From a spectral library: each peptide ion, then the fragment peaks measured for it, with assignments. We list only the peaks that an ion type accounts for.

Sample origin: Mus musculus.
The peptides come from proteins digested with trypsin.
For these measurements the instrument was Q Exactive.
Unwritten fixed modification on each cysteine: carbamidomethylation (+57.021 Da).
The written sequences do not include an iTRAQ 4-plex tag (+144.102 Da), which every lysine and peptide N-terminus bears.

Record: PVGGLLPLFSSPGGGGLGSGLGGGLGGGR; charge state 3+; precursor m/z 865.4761
1) 120.081/193 [imm(F)]
2) 155.082/35 [internal PG]
3) 175.119/35 [y(1)]
4) 183.149/93 [internal LP-28]
5) 211.144/82 [internal LP]
6) 212.103/48 [internal PGG]
7) 269.124/40 [internal PGGG]
8) 326.146/56 [internal PGGGG]
9) 341.229/54 [b(2)]
10) 346.183/70 [y(4)]
11) 455.274/127 [b(4)]
12) 540.363/170 [a(5)]
13) 568.358/563 [b(5)]
14) 573.311/59 [y(7)]
15) 630.332/209 [y(8)]
16) 653.447/85 [a(6)]
17) 681.442/1000 [b(6)]
18) 691.861/97 [y(18)^2]
19) 743.417/48 [y(9)]
20) 778.495/45 [b(7)]
21) 800.438/132 [y(10)]
22) 863.585/42 [a(8)]
23) 887.470/99 [y(11)]
24) 891.580/218 [b(8)]
25) 944.491/299 [y(12)]
26) 1038.649/39 [b(9)]
27) 1057.576/49 [y(13)]
28) 1114.596/60 [y(14)]
29) 1171.618/50 [y(15)]
30) 1228.640/62 [y(16)]
31) 1285.662/95 [y(17)]
32) 1382.714/230 [y(18)]
Confidence in the match: secure

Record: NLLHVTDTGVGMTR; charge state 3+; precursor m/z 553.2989
1) 110.072/731 [imm(H)]
2) 145.108/325 [whole tag]
3) 175.119/146 [y(1)]
4) 259.140/69 [y(2)-17]
5) 259.153/89 [b(1)]
6) 311.694/479 [b(4)^2]
7) 372.237/474 [b(2)]
8) 447.202/57 [y(4)-17]
9) 457.326/209 [a(3)]
10) 464.229/235 [y(4)]
11) 469.265/74 [b(7)^2]
12) 485.321/1000 [b(3)]
13) 563.298/80 [y(5)]
14) 594.386/155 [a(4)]
15) 620.320/269 [y(6)]
16) 622.381/256 [b(4)]
17) 721.368/538 [y(7)]
18) 836.394/262 [y(8)]
19) 919.433/63 [y(9)-18]
20) 937.442/479 [y(9)]
21) 1036.511/100 [y(10)]
Confidence in the match: secure

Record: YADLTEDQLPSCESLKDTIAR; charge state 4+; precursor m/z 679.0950
1) 136.076/134 [imm(Y)]
2) 145.109/208 [whole tag]
3) 175.119/218 [y(1)]
4) 244.093/93 [internal DQ]
5) 460.287/209 [y(4)]
6) 494.236/487 [b(3)]
7) 607.321/308 [b(4)]
8) 668.854/133 [y(10)^2]
9) 690.357/241 [b(5)-18]
10) 708.369/156 [b(5)]
11) 712.370/303 [y(11)^2]
12) 760.897/1000 [y(12)^2]
13) 817.438/83 [y(13)^2]
14) 837.412/139 [b(6)]
15) 952.439/168 [b(7)]
16) 1047.633/79 [y(8)]
17) 1080.502/145 [b(8)]
Confidence in the match: secure